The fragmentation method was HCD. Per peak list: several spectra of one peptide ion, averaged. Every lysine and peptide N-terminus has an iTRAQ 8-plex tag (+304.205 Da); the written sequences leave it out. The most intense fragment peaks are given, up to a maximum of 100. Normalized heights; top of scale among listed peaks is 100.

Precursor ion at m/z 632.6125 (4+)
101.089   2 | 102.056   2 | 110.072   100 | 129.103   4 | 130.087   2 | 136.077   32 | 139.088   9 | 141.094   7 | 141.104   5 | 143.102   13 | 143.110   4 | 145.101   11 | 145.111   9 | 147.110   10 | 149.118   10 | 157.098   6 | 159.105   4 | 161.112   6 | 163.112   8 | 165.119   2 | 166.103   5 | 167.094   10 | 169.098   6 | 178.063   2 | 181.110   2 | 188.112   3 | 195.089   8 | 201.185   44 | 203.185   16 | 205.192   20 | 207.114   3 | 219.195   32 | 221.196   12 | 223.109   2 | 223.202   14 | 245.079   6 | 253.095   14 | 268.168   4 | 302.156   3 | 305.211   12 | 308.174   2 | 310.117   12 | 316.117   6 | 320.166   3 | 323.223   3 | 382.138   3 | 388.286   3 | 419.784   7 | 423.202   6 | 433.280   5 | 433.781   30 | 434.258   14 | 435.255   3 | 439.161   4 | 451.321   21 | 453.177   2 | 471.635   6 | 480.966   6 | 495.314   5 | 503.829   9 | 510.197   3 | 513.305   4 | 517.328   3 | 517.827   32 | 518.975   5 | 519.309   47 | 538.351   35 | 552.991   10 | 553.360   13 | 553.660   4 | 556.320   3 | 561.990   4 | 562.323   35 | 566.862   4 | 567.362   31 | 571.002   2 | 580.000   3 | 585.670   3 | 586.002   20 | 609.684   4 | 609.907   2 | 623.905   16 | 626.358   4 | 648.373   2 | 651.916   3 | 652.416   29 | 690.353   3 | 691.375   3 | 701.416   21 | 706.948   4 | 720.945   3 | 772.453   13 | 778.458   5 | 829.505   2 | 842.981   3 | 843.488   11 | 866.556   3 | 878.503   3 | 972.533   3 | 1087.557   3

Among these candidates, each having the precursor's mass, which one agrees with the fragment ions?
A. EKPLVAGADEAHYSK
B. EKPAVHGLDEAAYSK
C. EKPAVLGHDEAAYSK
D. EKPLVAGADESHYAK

Option C. Matched b and y ions stand at 9 for A, 21 for B, 23 for C and 6 for D.

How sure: 0.99
Peak annotations: y1 at 451.321; y2 at 538.351; y3 at 701.416; y4 at 772.453; y5 at 843.488; y6 at 972.533; y7 at 1087.557; b1 at 434.258; b2 at 866.556; b2 2+ at 433.781; b4 2+ at 517.827; b5 2+ at 567.362; b6 2+ at 623.905; b7 2+ at 652.416; b8 2+ at 720.945; b8 3+ at 480.966; b9 2+ at 778.458; b9 3+ at 519.309; b10 2+ at 842.981; b10 3+ at 562.323; b11 2+ at 878.503; b11 3+ at 586.002; b12 3+ at 609.684; internal-PA-CO at 141.104; internal-GH-CO at 167.094; internal-PA at 169.098; internal-GH at 195.089; internal-DE at 245.079; internal-HD at 253.095; internal-PAV at 268.168; internal-LGH at 308.174; internal-GHD at 310.117; internal-DEA at 316.117; internal-HDE at 382.138; internal-LGHD at 423.202; internal-GHDE at 439.161; internal-HDEA at 453.177; immonium E at 102.056; immonium H at 110.072; immonium Y at 136.077; whole tag at 305.211; b1 M+1 at 435.255